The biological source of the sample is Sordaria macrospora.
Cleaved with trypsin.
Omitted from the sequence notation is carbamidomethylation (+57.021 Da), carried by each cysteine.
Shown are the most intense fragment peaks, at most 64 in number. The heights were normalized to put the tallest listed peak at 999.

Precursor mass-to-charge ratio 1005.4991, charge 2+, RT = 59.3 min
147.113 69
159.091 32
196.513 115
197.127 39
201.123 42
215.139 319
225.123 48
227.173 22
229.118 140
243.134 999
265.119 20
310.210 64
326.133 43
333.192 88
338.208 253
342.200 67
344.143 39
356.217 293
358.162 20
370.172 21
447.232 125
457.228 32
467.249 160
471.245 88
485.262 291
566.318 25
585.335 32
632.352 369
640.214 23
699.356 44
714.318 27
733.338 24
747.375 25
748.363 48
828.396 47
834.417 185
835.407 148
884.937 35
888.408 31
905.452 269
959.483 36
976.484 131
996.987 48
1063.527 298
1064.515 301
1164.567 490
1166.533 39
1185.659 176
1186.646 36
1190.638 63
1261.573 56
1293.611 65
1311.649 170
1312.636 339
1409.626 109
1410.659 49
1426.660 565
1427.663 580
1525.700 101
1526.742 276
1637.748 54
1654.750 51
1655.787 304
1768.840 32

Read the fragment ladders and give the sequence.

The precursor at m/z 1005.4991 with charge 2+ has a neutral mass of 2008.984 Da.

The y-ion series, read from the C-terminus, with a start of 19.018 (water plus a proton):
y1 147.113: +128.095 = K
y2 333.192: +186.079 = W
y3 447.232: +114.040 = N
y5 632.352: +185.120 = possibly G + K
y6 747.375: +115.023 = D
y7 834.417: +87.042 = S
y8 905.452: +71.035 = A
y9 976.484: +71.032 = A
y10 1063.527: +87.043 = S
y11 1164.567: +101.040 = T
y12 1311.649: +147.082 = F
y13 1426.660: +115.011 = D
Last y ion to whole peptide (MH+): 583.33 = residues not identified by this step

b fragments, read from the N-terminus, starting with one proton (1.007):
b2 243.134: +242.127 = possibly E + L/I, or K + N
b3 356.217: +113.083 = L/I
b4 485.262: +129.045 = E
b6 699.356: +214.094 = possibly D + V

Given the precursor mass, the b ion at 485.262 and the y ion at 1426.660 break bonds that are 99.08 apart: V

Result: <242.127>LEVDFTSAASD<185.120>NWK, incomplete where a mass is shown. Each L may be isoleucine.

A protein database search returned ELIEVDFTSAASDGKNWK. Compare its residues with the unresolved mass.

- EL: calculated 242.127, observed 242.127
- GK: calculated 185.116, observed 185.120
Calculated mass 2008.974 Da; observed 2008.984 Da.

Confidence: 99%
Fragment ions:
147.11 → y1
159.09 → Imm-W
201.12 → internal-EV-CO
215.14 → a2
225.12 → b2-H2O
227.17 → internal-LI
229.12 → internal-EV
243.13 → b2
326.13 → internal-EVD-H2O
333.19 → y2
338.21 → b3-H2O
342.20 → internal-IEV
344.14 → internal-EVD
356.22 → b3
447.23 → y3
457.23 → internal-IEVD
467.25 → b4-H2O
485.26 → b4
566.32 → b5-H2O
632.35 → y5
699.36 → b6
747.38 → y6
834.42 → y7
905.45 → y8
976.48 → y9
996.99 → precursor-NH3^2+
1063.53 → y10
1164.57 → y11
1293.61 → y12-H2O
1311.65 → y12
1409.63 → y13-NH3
1426.66 → y13
1427.66 → y13 13C
1637.75 → y15-NH3
1654.75 → y15